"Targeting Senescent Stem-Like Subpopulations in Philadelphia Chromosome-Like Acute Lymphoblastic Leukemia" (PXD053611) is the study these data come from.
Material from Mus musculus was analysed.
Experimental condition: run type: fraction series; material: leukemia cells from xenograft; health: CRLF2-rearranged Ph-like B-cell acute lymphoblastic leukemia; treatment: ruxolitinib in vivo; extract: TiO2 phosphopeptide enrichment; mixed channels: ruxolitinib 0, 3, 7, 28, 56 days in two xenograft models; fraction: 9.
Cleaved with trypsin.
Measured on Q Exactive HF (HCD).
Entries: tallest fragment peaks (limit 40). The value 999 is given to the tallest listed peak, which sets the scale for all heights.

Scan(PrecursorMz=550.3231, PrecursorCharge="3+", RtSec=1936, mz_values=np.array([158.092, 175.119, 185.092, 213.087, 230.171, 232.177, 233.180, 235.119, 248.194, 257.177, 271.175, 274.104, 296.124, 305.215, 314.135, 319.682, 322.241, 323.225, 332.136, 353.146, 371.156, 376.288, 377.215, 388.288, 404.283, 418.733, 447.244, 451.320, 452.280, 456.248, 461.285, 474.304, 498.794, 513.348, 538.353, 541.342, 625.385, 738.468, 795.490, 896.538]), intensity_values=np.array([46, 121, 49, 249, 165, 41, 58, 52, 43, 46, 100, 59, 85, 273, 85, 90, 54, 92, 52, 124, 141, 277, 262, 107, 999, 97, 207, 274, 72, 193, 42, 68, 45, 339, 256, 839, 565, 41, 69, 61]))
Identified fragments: 451.320 [y1 +K[TMTpro]], 538.353 [y2 +S], 625.385 [y3 +S], 738.468 [y4 +I], 795.490 [y5 +G], 896.538 [y6 +T], 404.283 [b1 +[TMTpro]-V], 541.342 [b2 +H], 271.175 [b2^2], 377.215 [b4^2 +PD], 456.248 [b6^2 +TG], 418.733 [b5-H2O^2], 447.244 [b6-H2O^2], 376.288 [a1], 513.348 [a2], 185.092 [int. PD-CO], 213.087 [int. PD], 235.119 [int. HP], 274.104 [int. DTG], 296.124 [int. PDT-H2O], 314.135 [int. PDT], 371.156 [int. PDTG], 305.215 [intact tag]
Match: [TMTpro]-VHPDTGISSK[TMTpro]
Confidence: near certain, 99%
Also possible: -
Molecular formula: C60[13C]14H123N15[15N]4O22
Theoretical neutral mass: 1647.9441 Da
Mass error: +2.0 ppm
Intensity explained: 81%
Precursor neutral mass: 1647.947 Da